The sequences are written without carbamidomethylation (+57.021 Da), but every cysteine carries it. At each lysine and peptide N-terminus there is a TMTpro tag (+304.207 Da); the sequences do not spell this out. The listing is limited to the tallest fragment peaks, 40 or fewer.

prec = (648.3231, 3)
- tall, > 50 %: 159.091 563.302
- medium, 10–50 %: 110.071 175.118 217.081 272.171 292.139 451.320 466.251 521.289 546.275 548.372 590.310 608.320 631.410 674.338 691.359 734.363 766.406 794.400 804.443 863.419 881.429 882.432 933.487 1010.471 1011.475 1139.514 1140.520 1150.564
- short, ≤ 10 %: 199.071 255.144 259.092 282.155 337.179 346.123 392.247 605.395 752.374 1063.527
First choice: SESWSEELQPGHPR
How sure: high
Elemental formula: C78[13C]7H128N22[15N]2O28
Calculated mass: 1941.9505 Da
Error: -1.6 ppm
Source protein: Junctional cadherin 5-associated protein (JCAD, Q9P266)
Organism: Homo sapiens
Observed mass: 1941.947 Da
Residues the ladder does not order: G11-H12
Interpreted peaks:
  563.302 y5
  159.091 immonium W
  608.320 b3
  272.171 y2
  110.071 immonium H
  521.289 b2
  1140.520 b7 isotope
  794.400 b4
  691.359 y6
  804.443 y7
  1139.514 b7
  863.419 b5-H2O
  217.081 internal-ES
  1011.475 b6 isotope
  1010.471 b6
  175.118 y1
  292.139 internal-PGH
  546.275 y5-NH3
  674.338 y6-NH3
  466.251 y4
  882.432 b5 isotope
  766.406 a4
  590.310 b3-H2O
  933.487 y8
  881.429 b5
  282.155 y5++
  199.071 internal-ES-H2O
  255.144 y2-NH3
  259.092 internal-EE
  346.123 internal-SEE
  392.247 b1

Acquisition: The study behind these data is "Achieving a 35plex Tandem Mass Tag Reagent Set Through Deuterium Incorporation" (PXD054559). Derived from Homo sapiens. Conditions of this sample: material: cells. Proteins were proteolysed with trypsin. Fragmentation was carried out by HCD.